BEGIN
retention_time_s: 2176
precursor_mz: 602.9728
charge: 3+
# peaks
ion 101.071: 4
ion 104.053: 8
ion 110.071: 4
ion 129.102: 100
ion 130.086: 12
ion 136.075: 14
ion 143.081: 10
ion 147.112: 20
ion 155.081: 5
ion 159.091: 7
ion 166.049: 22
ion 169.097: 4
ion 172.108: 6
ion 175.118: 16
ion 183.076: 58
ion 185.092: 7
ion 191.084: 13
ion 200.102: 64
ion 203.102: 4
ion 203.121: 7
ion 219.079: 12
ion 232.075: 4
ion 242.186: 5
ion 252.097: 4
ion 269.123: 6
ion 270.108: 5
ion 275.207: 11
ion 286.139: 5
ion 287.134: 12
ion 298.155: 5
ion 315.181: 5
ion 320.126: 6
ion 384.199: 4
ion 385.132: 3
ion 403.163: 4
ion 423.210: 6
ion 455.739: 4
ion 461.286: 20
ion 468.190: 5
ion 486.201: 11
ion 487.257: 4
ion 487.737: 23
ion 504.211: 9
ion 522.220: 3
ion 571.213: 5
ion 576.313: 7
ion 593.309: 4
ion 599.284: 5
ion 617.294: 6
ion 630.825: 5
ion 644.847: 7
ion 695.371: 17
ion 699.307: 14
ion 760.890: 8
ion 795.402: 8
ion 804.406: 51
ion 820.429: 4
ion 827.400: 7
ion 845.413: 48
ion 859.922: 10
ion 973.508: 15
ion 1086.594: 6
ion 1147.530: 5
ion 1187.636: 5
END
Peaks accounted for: 147.11 y1 +K, 275.21 y2 +K, 461.29 y3 +W, 576.31 y4 +D, 845.41 y7 +PGD, 423.21 y7²⁺, 973.51 y8 +K, 487.26 y8²⁺, 1086.59 y9 +I, 1187.64 y10 +T, 644.85 y11²⁺ +T, 695.37 y12²⁺ +T, 760.89 y13²⁺ +M, 804.41 y14²⁺ +S, 200.10 b2 +AQ, 287.13 b3 +S, 129.10 y1-H2O, 130.09 y1-NH3, 827.40 y7-H2O, 795.40 y14-H2O²⁺, 859.92 y15-NH3²⁺, 183.08 b2-NH3, 269.12 b3-H2O, 270.11 b3-NH3, 172.11 a2, 155.08 internal-PG, 185.09 internal-TT-H2O, 191.08 internal-SM-CO, 203.10 internal-TT, 219.08 internal-SM, 242.19 internal-IK, 315.18 internal-WK, 320.13 internal-SMT, 385.13 internal-PGDD, 571.21 internal-PGDDW, 699.31 internal-PGDDWK, 101.07 Q immonium, 104.05 M immonium, 159.09 W immonium
ID: AQSMTTTIKPGDDWKK (near certain)
Theoretical neutral mass: 1805.8982 Da
Error: -0.9 ppm
Bonds covered: 12 of 15
Order not shown by the fragments: A1-Q2, P10-D12

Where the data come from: The sample under study is from Homo sapiens. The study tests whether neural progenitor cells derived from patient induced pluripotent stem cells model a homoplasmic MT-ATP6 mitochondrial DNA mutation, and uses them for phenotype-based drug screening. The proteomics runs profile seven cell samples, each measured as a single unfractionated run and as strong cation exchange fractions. Sample conditions: method: strong cation exchange fractionation; extract: strong cation exchange peptide fraction; fraction: SCX fraction 5. Fragmentation: HCD.